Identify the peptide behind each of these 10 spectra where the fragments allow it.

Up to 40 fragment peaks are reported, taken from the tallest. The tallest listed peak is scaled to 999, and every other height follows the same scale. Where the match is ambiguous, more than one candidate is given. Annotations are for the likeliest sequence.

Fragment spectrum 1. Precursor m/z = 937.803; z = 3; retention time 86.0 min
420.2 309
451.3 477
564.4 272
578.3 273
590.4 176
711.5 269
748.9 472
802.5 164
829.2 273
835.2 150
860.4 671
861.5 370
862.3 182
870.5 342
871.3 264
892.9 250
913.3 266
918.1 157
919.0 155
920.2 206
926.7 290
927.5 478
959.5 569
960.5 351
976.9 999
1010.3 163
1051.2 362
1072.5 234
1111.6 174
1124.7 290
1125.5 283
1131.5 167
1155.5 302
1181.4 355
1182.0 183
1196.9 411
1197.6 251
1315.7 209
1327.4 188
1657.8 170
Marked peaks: 976.9 (b15 2+); 860.4 (y4); 959.5 (y5); 451.3 (y1); 748.9 (b11 2+); 1196.9 (y18 2+); 861.5 (y4 isotope); 1051.2 (b16 2+); 1181.4 (b18 2+); 960.5 (y5 isotope); 870.5 (b13 2+); 420.2 (b1); 1155.5 (b8); 926.7 (b14 2+); 1124.7 (b17 2+); 829.2 (y11 2+); 578.3 (b8 2+); 564.4 (y2); 711.5 (y3); 1072.5 (y6); 1315.7 (y8); 590.4 (b3); 1111.6 (y16 2+); 802.5 (b5); 918.1 (b14-H2O 2+)
Call: (tmtpro)-N(deam)GLPDHTDPEDNEIVC(mmts)FLK(tmtpro) (confidence 95%)
Modifications: a TMTpro tag on the N-terminus, deamidation on N1, methylthio (MMTS) blocking on C16 and a TMTpro tag on K19
Backbone bonds with an ion: 11 of 18

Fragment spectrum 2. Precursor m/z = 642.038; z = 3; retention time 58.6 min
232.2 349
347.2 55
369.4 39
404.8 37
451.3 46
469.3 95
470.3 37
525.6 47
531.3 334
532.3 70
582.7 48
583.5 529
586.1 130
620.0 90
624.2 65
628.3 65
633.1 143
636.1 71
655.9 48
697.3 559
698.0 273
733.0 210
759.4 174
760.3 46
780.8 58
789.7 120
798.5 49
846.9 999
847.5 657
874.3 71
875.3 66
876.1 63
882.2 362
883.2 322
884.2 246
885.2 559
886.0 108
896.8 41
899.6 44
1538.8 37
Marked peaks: 846.9 (b10 2+); 697.3 (b7 2+); 583.5 (b5 2+); 232.2 (y2); 531.3 (y5); 733.0 (b8 2+); 759.4 (y7); 789.7 (b9 2+); 469.3 (b3 2+); 874.3 (y8); 636.1 (prec-H2O 3+); 532.3 (y5 isotope); 628.3 (y6-H2O); 347.2 (y3); 760.3 (y7 isotope); 369.4 (b1 2+); 404.8 (b2 2+)
Call: (tmtpro)-K(tmtpro)AELDIDALN(deam)GR (confidence 99%)
Modifications: a TMTpro tag on the N-terminus, a TMTpro tag on K1 and deamidation on N10
Backbone bonds with an ion: 9 of 11

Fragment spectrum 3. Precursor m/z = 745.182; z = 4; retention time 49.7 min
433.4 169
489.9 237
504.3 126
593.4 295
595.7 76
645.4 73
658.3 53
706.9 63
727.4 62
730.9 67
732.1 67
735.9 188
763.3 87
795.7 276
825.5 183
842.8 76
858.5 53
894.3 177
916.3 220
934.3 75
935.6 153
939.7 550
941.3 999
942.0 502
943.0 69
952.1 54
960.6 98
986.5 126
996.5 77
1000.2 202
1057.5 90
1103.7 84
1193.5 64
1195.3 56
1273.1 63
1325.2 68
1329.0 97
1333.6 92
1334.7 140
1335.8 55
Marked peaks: 593.4 (y3); 795.7 (b17 3+); 489.9 (y6 2+); 1000.2 (b14 2+); 825.5 (y18 3+); 894.3 (b12 2+); 433.4 (b1); 504.3 (b2); 986.5 (b7); 960.6 (y12 2+ or y6-H2O); 1057.5 (b8); 1103.7 (y15 2+); 996.5 (y13 2+); 595.7 (y8 2+); 1273.1 (y19 2+); 858.5 (b6); 658.3 (b4)
Call: (tmtpro)-QAPGLSQAK(tmtpro)PSLPDRNDAAK(tmtpro) as its M+1 isotope (confidence 99%)
Modifications: a TMTpro tag on the N-terminus, a TMTpro tag on K9 and a TMTpro tag on K20
Backbone bonds with an ion: 10 of 19

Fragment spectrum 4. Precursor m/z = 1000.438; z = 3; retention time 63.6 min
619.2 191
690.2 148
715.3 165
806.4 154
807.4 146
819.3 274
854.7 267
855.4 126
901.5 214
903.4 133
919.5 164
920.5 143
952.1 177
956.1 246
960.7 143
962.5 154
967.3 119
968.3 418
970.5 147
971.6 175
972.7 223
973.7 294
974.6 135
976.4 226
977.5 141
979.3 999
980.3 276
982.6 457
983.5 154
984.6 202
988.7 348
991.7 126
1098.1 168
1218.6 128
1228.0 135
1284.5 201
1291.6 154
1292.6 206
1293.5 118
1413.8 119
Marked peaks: 901.5 (b6-H2O or y9); 715.3 (y7); 919.5 (b6); 806.4 (b5); 1291.6 (b10)
Call: (tmtpro)-GELSDLGAEDGWTM(ox)DAEADHSGGSDR as its M+1 isotope (confidence 50%); else (tmtpro)-GELSDLGAEDGW(ox)TMDAEADHSGGSDR as its M+1 isotope (confidence 5%)

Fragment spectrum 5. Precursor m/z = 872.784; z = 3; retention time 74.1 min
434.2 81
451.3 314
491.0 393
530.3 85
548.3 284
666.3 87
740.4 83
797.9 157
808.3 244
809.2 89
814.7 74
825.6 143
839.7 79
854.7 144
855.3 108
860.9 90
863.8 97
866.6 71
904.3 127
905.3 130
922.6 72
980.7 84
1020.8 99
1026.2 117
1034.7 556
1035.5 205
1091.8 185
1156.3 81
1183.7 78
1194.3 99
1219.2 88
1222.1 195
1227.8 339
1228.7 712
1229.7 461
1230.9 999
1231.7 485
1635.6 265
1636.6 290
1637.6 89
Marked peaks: 1034.7 (b12 2+); 491.0 (y3 2+); 451.3 (y1); 1636.6 (b11 isotope); 548.3 (y2); 1635.6 (b11); 808.3 (b4); 1091.8 (y13 2+); 904.3 (y10 2+ or b5-NH3); 1026.2 (y12 2+); 809.2 (b4 isotope); 666.3 (y6 2+); 530.3 (y2-H2O); 980.7 (y3); 740.4 (y7 2+); 434.2 (b1); 839.7 (y9-NH3 2+); 866.6 (prec-H2O 3+)
Call: (tmtpro)-EMQDLSEFC(mmts)SDK(tmtpro)PK(tmtpro) as its M+1 isotope (confidence 99%)
Modifications: a TMTpro tag on the N-terminus, methylthio (MMTS) blocking on C9, a TMTpro tag on K12 and a TMTpro tag on K14
Backbone bonds with an ion: 8 of 13

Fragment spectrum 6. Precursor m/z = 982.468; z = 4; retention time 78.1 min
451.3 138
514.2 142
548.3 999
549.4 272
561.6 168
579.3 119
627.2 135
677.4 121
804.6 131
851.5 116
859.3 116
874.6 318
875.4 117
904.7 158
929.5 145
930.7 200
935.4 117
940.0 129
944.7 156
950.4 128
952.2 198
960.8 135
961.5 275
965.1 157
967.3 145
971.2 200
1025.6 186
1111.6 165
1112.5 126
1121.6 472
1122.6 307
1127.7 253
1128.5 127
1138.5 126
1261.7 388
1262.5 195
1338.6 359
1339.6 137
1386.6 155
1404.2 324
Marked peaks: 548.3 (y2); 1121.6 (y6 or b8); 549.4 (y2 isotope); 561.6 (y6 2+ or b8 2+); 1111.6 (b18 2+); 451.3 (y1); 940.0 (b15 2+); 677.4 (y3); 935.4 (y5)
Call: (tmtpro)-LADDADDTPMEESALQNTNNAN(deam)GIWEEEPK(tmtpro) (confidence 20%); else (tmtpro)-LADDADDTPMEESALQNTNNANGIWEEEPK(tmtpro) as its M+1 isotope (confidence 15%); else (tmtpro)-LADDADDTPMEESALQNTN(deam)NANGIWEEEPK(tmtpro) (confidence 10%); else (tmtpro)-LADDADDTPMEESALQNTNN(deam)ANGIWEEEPK(tmtpro) (confidence 5%)

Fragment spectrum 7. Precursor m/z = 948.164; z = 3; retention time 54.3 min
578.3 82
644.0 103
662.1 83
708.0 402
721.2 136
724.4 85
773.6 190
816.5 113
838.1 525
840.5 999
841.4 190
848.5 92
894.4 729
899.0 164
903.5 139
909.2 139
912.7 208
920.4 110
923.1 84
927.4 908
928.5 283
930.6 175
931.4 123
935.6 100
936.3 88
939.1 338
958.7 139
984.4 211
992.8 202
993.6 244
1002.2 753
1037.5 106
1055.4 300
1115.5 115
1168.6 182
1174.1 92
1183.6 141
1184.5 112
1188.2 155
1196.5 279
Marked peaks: 840.5 (y4); 927.4 (y5); 1002.2 (b14 2+); 894.4 (b12 2+); 838.1 (b11 2+); 708.0 (b9 2+); 1055.4 (y6); 928.5 (y5 isotope); 1196.5 (b17 2+ or y17-H2O 2+); 773.6 (b10 2+); 841.4 (y4 isotope); 1168.6 (y7); 958.7 (b13 2+); 1115.5 (b16 2+); 1037.5 (y6-H2O); 644.0 (b8 2+)
Call: K(tmtpro)HQELQAM(ox)QMELQSPEYK(tmtpro) (confidence 55%); else (tmtpro)-KHQELQAM(ox)QMELQSPEYK(tmtpro) (confidence 20%); else K(tmtpro)H(ox)QELQAMQMELQSPEYK(tmtpro) (confidence 20%)

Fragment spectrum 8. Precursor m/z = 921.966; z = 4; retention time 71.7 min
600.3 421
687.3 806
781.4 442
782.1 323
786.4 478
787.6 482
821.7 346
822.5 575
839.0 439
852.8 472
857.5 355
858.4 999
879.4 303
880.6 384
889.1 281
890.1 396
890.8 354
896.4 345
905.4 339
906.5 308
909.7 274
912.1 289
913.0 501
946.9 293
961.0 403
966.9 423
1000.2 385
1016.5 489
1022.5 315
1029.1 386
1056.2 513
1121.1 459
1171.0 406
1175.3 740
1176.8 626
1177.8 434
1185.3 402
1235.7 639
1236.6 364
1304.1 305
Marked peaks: 687.3 (y3); 1235.7 (y16 2+); 822.5 (b4); 1056.2 (y13 2+); 1016.5 (y6); 787.6 (b11 2+); 786.4 (y4); 600.3 (y2); 1185.3 (y15 2+); 896.4 (b13 2+); 1304.1 (y17 2+); 946.9 (b14 2+); 889.1 (y18 3+)
Call: (tmtpro)-ELFQTPGHTEESMTDDK(tmtpro)ITEVSC(mmts)K(tmtpro) as its M+1 isotope (confidence 98%)
Modifications: a TMTpro tag on the N-terminus, a TMTpro tag on K17, methylthio (MMTS) blocking on C23 and a TMTpro tag on K24
Backbone bonds with an ion: 12 of 23

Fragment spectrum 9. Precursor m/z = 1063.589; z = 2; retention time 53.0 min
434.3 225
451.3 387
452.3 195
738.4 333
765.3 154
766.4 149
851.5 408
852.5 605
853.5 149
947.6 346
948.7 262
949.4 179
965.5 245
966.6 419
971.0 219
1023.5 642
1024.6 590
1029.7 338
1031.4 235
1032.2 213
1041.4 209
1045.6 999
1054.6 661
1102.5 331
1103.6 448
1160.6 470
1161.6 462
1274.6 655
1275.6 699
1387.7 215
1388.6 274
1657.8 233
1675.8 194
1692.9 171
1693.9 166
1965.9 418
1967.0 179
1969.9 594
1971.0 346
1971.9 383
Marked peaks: 1274.6 (b9); 1023.5 (y7); 852.5 (b5); 1160.6 (y8); 966.6 (y6); 851.5 (y5); 451.3 (y1); 947.6 (b6-H2O); 738.4 (y4); 1102.5 (b7); 948.7 (b6-H2O isotope); 965.5 (b6); 1657.8 (b13-NH3); 434.3 (b1); 1387.7 (b10); 765.3 (b4); 853.5 (b5 isotope)
Call: (tmtpro)-ETTESLHGDISSLK(tmtpro) as its M+1 isotope (confidence 99%)
Modifications: a TMTpro tag on the N-terminus and a TMTpro tag on K14
Backbone bonds with an ion: 9 of 13

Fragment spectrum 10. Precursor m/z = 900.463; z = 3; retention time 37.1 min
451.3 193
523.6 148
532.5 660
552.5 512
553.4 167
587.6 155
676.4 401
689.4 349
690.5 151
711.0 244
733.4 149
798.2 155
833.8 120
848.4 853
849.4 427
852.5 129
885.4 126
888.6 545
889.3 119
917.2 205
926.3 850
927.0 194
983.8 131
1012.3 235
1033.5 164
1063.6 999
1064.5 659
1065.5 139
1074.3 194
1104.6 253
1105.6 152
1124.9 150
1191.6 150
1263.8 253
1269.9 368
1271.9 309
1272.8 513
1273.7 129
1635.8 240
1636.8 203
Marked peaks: 1063.6 (y6); 848.4 (b6); 926.3 (y14 2+); 532.5 (y11 3+ or y6 2+); 1064.5 (y6 isotope); 888.6 (y13-H2O 2+); 552.5 (y2); 849.4 (b6 isotope); 676.4 (b4); 689.4 (y3); 1104.6 (b9); 711.0 (b12 2+); 1635.8 (b14); 1012.3 (y16 2+); 917.2 (y14-H2O 2+); 1636.8 (b14 isotope); 1074.3 (b18 2+); 451.3 (y1); 553.4 (y2 isotope); 1033.5 (b8); 798.2 (y11 2+); 1105.6 (b9 isotope); 690.5 (y3 isotope); 1191.6 (y7 or b10); 1124.9 (b19 2+); 733.4 (b5); 983.8 (y15 2+); 852.5 (y4); 833.8 (y12 2+)
Call: (tmtpro)-ANSVGN(deam)GQASQTSQPNYHTK(tmtpro) as its M+1 isotope (confidence 90%)
Modifications: a TMTpro tag on the N-terminus, deamidation on N6 and a TMTpro tag on K20
Backbone bonds with an ion: 11 of 19

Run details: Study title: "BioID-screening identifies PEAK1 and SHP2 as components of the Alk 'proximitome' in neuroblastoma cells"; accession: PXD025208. Sample origin: Homo sapiens. The study used BioID proximity labelling to identify proteins near the receptor tyrosine kinase ALK in neuroblastoma cells. Cells expressing inducible ALK-BirA* fusions were stimulated with ALKAL ligands with or without the ALK inhibitor lorlatinib. Biotinylated proteins were pulled down and quantified by TMT multiplexing. Conditions of this sample: strain: neuroblastoma cell line expressing inducible ALK-BirA*; material: cells; extract: streptavidin pull-down of biotinylated proteins. Proteolytic enzyme: trypsin. MS/MS on Orbitrap Fusion Lumos, fragmentation by CID. Fragment tolerance: 0.5 m/z.